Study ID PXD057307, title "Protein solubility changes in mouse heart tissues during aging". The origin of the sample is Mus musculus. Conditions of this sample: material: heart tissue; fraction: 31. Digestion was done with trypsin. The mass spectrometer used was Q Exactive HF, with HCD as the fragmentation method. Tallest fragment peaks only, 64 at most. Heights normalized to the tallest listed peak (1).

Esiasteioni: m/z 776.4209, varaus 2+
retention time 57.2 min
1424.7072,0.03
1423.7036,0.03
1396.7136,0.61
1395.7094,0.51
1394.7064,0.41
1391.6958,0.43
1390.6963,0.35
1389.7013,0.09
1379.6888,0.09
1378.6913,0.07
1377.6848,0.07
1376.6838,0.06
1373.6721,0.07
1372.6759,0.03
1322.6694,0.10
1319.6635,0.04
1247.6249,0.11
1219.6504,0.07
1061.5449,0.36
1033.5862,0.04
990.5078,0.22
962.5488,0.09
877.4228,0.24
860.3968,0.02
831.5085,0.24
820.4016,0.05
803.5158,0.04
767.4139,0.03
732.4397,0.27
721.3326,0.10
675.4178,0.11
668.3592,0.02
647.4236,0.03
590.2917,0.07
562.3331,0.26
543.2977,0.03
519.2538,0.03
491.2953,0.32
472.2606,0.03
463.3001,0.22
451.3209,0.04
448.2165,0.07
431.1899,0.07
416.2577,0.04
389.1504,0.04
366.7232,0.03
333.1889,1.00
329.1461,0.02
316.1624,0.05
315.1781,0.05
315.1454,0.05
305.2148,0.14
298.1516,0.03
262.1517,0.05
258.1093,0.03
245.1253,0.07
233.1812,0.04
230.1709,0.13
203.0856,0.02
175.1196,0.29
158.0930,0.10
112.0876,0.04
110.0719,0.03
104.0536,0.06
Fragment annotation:
| m/z | ion |
|---|---|
| 175.1196 | y1 |
| 262.1517 | y2 |
| 333.1889 | y3 |
| 448.2165 | y4 |
| 519.2538 | y5 |
| 590.2917 | y6 |
| 721.3326 | y7 |
| 820.4016 | y8 |
| 877.4228 | y9 |
| 990.5078 | y10 |
| 1061.5449 | y11 |
| 491.2953 | b1 |
| 562.3331 | b2 |
| 675.4178 | b3 |
| 732.4397 | b4 |
| 831.5085 | b5 |
| 962.5488 | b6 |
| 1033.5862 | b7 |
| 1219.6504 | b9 |
| 158.0930 | y1-NH3 |
| 245.1253 | y2-NH3 |
| 315.1781 | y3-H2O |
| 316.1624 | y3-NH3 |
| 431.1899 | y4-NH3 |
| 860.3968 | y9-NH3 |
| 463.3001 | a1 |
| 647.4236 | a3 |
| 803.5158 | a5 |
| 767.4139 | p-H2O^2+ |
| 203.0856 | internal-MA |
| 258.1093 | internal-AAD |
| 329.1461 | internal-AADA |
| 389.1504 | internal-MAAD |
| 104.0536 | immonium M |
| 112.0876 | immonium R-NH3 |
| 305.2148 | cleaved tag |
Best candidate: (+304.21)-WALGVMAADASR
How sure: 99%
Calculated mass: 1550.8200 Da
Intensity explained: 58%
Bond coverage: 11 of 11
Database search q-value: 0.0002
Protein: Tripartite motif-containing protein 72 (Trim72, Q1XH17)
Location: 357-368
Neutral mass: 1550.827 Da